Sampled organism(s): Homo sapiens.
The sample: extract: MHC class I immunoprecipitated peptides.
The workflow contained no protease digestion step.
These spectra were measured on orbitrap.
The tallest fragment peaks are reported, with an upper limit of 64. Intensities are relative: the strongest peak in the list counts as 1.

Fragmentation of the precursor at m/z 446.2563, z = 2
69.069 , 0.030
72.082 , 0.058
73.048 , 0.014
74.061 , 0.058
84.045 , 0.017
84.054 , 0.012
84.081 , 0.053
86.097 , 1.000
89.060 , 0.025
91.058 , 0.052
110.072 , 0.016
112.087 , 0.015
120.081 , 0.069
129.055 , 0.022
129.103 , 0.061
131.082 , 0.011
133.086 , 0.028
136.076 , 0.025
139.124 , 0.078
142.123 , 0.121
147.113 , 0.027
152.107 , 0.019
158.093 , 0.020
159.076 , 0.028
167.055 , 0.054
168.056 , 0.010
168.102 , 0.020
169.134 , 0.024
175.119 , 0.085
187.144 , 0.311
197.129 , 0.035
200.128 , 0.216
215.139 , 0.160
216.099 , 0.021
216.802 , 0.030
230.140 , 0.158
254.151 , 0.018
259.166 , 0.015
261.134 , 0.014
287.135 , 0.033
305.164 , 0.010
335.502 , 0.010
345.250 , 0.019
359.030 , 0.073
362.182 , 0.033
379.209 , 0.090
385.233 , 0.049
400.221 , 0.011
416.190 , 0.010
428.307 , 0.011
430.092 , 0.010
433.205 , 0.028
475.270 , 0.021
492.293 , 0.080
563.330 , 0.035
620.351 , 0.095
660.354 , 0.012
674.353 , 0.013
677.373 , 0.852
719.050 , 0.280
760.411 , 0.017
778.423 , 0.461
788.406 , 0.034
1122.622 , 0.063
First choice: ITGGAIGFR (99%)
Formula: C40H66N12O11
Monoisotopic mass: 890.4974 Da
Precursor error: +0.7 ppm
Share of listed intensity explained: 66%
Protein match: Mitochondrial import inner membrane translocase subunit Tim22 (TIMM22, Q9Y584)
Order not fixed by the main ion series: G7-F8
Assignments: 74.06: T immonium | 86.10: L/I immonium | 112.09: R-NH3 immonium | 120.08: F immonium | 131.08: int(TG-CO) | 158.09: y1-NH3+ | 159.08: int(TG) | 175.12: y1+ | 187.14: a2+ | 197.13: b2-H2O+ | 215.14: b2+ | 216.10: int(TGG) | 254.15: b3-H2O+ | 287.14: int(TGGA) | 305.16: y2-NH3+ | 362.18: y3-NH3+ | 379.21: y3+ | 400.22: b5+ | 475.27: y4-NH3+ | 492.29: y4+ | 563.33: y5+ | 620.35: y6+ | 677.37: y7+ | 760.41: y8-H2O+ | 778.42: y8+